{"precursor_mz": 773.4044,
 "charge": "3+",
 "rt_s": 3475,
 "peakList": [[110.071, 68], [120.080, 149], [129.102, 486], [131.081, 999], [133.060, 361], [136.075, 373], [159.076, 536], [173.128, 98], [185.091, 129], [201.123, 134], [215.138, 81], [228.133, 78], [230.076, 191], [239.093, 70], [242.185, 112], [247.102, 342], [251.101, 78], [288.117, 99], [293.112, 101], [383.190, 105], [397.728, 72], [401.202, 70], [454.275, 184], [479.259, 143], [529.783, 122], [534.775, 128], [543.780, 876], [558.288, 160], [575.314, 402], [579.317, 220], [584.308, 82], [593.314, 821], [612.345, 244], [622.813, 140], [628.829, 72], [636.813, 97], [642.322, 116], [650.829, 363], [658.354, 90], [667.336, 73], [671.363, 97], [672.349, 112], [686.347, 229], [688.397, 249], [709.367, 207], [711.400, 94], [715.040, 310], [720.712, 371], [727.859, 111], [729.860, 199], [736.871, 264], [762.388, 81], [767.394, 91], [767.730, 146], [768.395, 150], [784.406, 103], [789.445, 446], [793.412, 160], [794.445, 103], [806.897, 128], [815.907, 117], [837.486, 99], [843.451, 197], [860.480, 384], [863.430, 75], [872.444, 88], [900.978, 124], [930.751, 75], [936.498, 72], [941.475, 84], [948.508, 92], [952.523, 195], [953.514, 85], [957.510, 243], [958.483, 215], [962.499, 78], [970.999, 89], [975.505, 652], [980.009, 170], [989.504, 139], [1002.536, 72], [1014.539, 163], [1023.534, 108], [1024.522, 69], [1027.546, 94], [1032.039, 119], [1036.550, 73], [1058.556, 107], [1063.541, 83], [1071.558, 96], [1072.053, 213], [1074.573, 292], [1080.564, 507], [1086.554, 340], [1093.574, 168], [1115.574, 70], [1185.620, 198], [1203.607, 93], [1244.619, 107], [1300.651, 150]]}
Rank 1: SAPSLRPKDYEVDATLKSLNN
Estimated confidence: 99%
Modified residues: none; Monoisotopic mass: 2317.1914 Da; Mass error: -0.0 ppm; Intensity explained: 65%; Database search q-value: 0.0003; Taxon: Homo sapiens; Neutral mass: 2317.191 Da; Order taken from the database: S1-A2, S4-R6, P7-K8
Interpreted peaks: 131.081: a2 | 133.060: y1 | 136.075: immonium Y | 159.076: b2 | 173.128: internal SL-CO | 185.091: internal PS | 201.123: internal SL | 215.138: internal TL | 228.133: a3 | 230.076: y2-NH3 | 242.185: internal LK | 247.102: y2 | 288.117: internal DAT | 293.112: internal YE | 401.202: internal DATL | 454.275: internal PSLR | 479.259: y9-H2O²⁺ | 558.288: b10²⁺ | 575.314: y5 | 593.314: y11-H2O²⁺ | 612.345: b6 | 622.813: b11²⁺ | 671.363: y6-NH3 | 672.349: b12²⁺ | 688.397: y6 | 720.712: y19³⁺ | 729.860: b13²⁺ | 767.394: parent-H2O³⁺ | 767.730: parent-NH3³⁺ | 789.445: y7 | 806.897: b15-H2O²⁺ | 815.907: b15²⁺ | 837.486: b8 | 843.451: y8-NH3 | 860.480: y8 | 863.430: b16-H2O²⁺ | 872.444: b16²⁺ | 936.498: b17²⁺ | 952.523: b9 | 957.510: y9-H2O | 958.483: y9-NH3 | 970.999: b18-H2O²⁺ | 975.505: y9 | 980.009: b18²⁺ | 1023.534: y18-NH3²⁺ | 1027.546: b19-H2O²⁺ | 1032.039: y18²⁺ | 1036.550: b19²⁺ | 1071.558: y19-H2O²⁺ | 1072.053: y19-NH3²⁺ | 1074.573: y10 | 1080.564: y19²⁺ | 1093.574: b20²⁺ | 1115.574: b10 | 1185.620: y11-H2O | 1203.607: y11 | 1244.619: b11

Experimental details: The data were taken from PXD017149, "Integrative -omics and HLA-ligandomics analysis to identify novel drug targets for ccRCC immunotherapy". Organism(s): Homo sapiens. Experimental condition: material: tumor tissue; clinical group: clear cell renal cell carcinoma; extract: HLA class II peptides (Tü39 and L243 immunoprecipitation). The samples were not digested with a protease. Setup: LTQ Orbitrap, HCD.